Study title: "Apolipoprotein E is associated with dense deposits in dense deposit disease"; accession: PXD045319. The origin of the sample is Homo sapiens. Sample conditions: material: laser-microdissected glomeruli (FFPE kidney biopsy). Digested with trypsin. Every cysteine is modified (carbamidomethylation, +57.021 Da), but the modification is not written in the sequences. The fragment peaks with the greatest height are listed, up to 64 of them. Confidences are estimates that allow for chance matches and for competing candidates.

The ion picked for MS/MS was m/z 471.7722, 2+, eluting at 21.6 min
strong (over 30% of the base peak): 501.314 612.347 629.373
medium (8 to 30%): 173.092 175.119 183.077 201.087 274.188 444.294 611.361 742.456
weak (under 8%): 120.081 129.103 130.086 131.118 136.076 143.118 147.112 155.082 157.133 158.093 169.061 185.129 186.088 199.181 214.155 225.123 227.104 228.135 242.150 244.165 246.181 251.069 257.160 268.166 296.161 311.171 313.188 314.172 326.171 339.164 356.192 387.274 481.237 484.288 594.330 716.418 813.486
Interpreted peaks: {"175.119": "y1 +R", "274.188": "y2 +V", "387.274": "y3 +I", "444.294": "y4 +G", "501.314": "y5 +G", "629.373": "y6 +Q", "742.456": "y7 +I", "201.087": "b2 +EA", "314.172": "b3 +I", "158.093": "y1-NH3", "257.160": "y2-NH3", "484.288": "y5-NH3", "612.347": "y6-NH3", "183.077": "b2-H2O", "296.161": "b3-H2O", "481.237": "b5-H2O", "173.092": "a2", "157.133": "int(AI-CO)", "185.129": "int(AI)", "186.088": "int(QG)", "214.155": "int(IQ-CO)", "228.135": "int(GGI)", "242.150": "int(IQ)", "313.188": "int(AIQ)", "356.192": "int(IQGG)"}
First choice: EAIQGGIVR
Chance of being right: 0.99
Close rivals: none
Mods: none
Formula: C40H71N13O13
Monoisotopic mass: 941.5294 Da
Precursor error: +0.4 ppm
Backbone bonds with an ion: 7 of 8
Organism: Homo sapiens
Precursor neutral mass: 941.530 Da
Residues the ladder does not order: E1-A2